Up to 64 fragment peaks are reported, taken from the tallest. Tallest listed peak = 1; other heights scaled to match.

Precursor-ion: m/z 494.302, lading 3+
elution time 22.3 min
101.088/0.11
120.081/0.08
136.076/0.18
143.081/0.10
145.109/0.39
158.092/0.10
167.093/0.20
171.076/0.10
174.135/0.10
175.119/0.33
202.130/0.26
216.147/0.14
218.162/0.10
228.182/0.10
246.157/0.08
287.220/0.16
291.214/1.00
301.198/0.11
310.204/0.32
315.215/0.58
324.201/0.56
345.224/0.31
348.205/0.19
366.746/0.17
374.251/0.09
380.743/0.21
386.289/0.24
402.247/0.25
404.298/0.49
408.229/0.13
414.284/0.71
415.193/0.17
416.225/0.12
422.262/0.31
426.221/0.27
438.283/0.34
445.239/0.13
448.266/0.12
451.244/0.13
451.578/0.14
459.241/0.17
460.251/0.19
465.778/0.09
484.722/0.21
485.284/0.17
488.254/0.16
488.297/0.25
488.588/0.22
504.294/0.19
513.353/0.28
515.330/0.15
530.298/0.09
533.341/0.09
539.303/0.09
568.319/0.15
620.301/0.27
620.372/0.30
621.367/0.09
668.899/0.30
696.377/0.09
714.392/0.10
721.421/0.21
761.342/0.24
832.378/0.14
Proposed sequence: [+144.1021]-TK[+144.1021]ELTSELK[+144.1021] (99%)
Modified residues: an iTRAQ 4-plex tag on the N-terminus, an iTRAQ 4-plex tag on K2 and an iTRAQ 4-plex tag on K9
Elemental formula: C57[13C]9H117N14[15N]3O20
Cleavages seen: 7 of 8
Protein match: Neutrophil gelatinase-associated lipocalin (LCN2, P80188)
Position in protein: 161-169
Measured neutral mass: 1479.884 Da
Matched peaks:
101.088/0.11 "unknown"
120.081/0.08 "unknown"
136.076/0.18 "unknown"
143.081/0.10 "unknown"
145.109/0.39 "cleaved tag"
158.092/0.10 "unknown"
167.093/0.20 "unknown"
171.076/0.10 "unknown"
174.135/0.10 "unknown"
175.119/0.33 "unknown"
202.130/0.26 "unknown"
216.147/0.14 "unknown"
218.162/0.10 "a1"
228.182/0.10 "unknown"
246.157/0.08 "b1"
287.220/0.16 "unknown"
291.214/1.00 "y1"
301.198/0.11 "unknown"
310.204/0.32 "unknown"
315.215/0.58 "unknown"
324.201/0.56 "b3++"
345.224/0.31 "unknown"
348.205/0.19 "unknown"
366.746/0.17 "unknown"
374.251/0.09 "unknown"
380.743/0.21 "b4++"
386.289/0.24 "y2-H2O"
402.247/0.25 "unknown"
404.298/0.49 "y2"
408.229/0.13 "unknown"
414.284/0.71 "unknown"
415.193/0.17 "unknown"
416.225/0.12 "unknown"
422.262/0.31 "b5-H2O++"
426.221/0.27 "unknown"
438.283/0.34 "unknown"
445.239/0.13 "unknown"
448.266/0.12 "unknown"
451.244/0.13 "unknown"
451.578/0.14 "unknown"
459.241/0.17 "unknown"
460.251/0.19 "unknown"
465.778/0.09 "b6-H2O++"
484.722/0.21 "unknown"
485.284/0.17 "unknown"
488.254/0.16 "unknown"
488.297/0.25 "p-H2O+++"
488.588/0.22 "unknown"
504.294/0.19 "unknown"
513.353/0.28 "unknown"
515.330/0.15 "y3-H2O"
530.298/0.09 "b7-H2O++"
533.341/0.09 "y3"
539.303/0.09 "b7++"
568.319/0.15 "unknown"
620.301/0.27 "unknown"
620.372/0.30 "y4"
621.367/0.09 "unknown"
668.899/0.30 "unknown"
696.377/0.09 "unknown"
714.392/0.10 "unknown"
721.421/0.21 "y5"
761.342/0.24 "unknown"
832.378/0.14 "unknown"

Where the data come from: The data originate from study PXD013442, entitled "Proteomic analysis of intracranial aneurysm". Sample: Homo sapiens. Conditions of this sample: material: brain vessel tissue; groups in itraq mix: control and three intracranial aneurysm subgroups (pooled). The protease here was trypsin. Acquired on LTQ Orbitrap with HCD.